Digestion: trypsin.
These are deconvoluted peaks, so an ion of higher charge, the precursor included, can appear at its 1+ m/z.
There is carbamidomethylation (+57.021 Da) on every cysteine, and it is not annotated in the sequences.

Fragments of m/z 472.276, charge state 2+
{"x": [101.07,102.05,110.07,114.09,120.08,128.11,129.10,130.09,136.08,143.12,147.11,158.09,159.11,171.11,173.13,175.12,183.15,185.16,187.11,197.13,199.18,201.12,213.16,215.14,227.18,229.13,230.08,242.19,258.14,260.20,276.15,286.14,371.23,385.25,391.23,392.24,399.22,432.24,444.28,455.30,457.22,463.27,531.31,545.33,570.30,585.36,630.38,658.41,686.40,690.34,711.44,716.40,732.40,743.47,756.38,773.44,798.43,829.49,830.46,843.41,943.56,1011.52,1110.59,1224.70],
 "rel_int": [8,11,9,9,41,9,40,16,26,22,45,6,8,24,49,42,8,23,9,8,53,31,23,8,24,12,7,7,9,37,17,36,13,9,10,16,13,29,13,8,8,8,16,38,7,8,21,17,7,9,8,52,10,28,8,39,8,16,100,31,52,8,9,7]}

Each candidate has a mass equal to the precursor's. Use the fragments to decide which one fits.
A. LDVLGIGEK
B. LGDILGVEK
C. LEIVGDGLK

B
Matched fragment ions of the b and y series: 3 for A, 10 for B and 4 for C.

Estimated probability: 99%
Ion assignments: 102.05 -> Imm-E; 129.10 -> y1-H2O; 130.09 -> y1-NH3; 143.12 -> a2; 147.11 -> y1; 171.11 -> b2; 258.14 -> a3; 276.15 -> y2; 286.14 -> b3; 371.23 -> a4; 399.22 -> b4; 432.24 -> y4; 463.27 -> precursor-H2O^2; 545.33 -> y5; 658.41 -> y6; 773.44 -> y7; 830.46 -> y8